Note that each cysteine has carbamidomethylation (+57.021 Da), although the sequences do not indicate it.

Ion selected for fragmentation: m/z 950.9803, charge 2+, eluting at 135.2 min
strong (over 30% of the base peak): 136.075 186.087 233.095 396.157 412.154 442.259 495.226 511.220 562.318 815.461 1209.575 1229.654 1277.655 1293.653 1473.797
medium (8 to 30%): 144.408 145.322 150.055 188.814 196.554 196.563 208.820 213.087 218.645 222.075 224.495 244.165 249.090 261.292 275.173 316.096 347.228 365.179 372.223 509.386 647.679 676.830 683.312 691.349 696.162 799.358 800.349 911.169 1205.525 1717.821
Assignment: TMYVIPFSM(+15.99)GPVGSALSK [high]
Modified residues: oxidation on M9
Calculated mass: 1899.9474 Da
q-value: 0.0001
Peak annotations:
396.157: b3
1293.653: y13
1229.654: y13-CH4SO
233.095: b2
136.075: imm. Y
495.226: b4
815.461: y9
562.318: y6
347.228: y3

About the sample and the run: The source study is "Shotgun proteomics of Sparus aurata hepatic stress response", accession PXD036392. The sample derives from Sparus aurata. Sample details: material: liver; trial: overcrowding; time: 54 days. Proteins were proteolysed with trypsin. The experiment used Q Exactive as its mass spectrometer.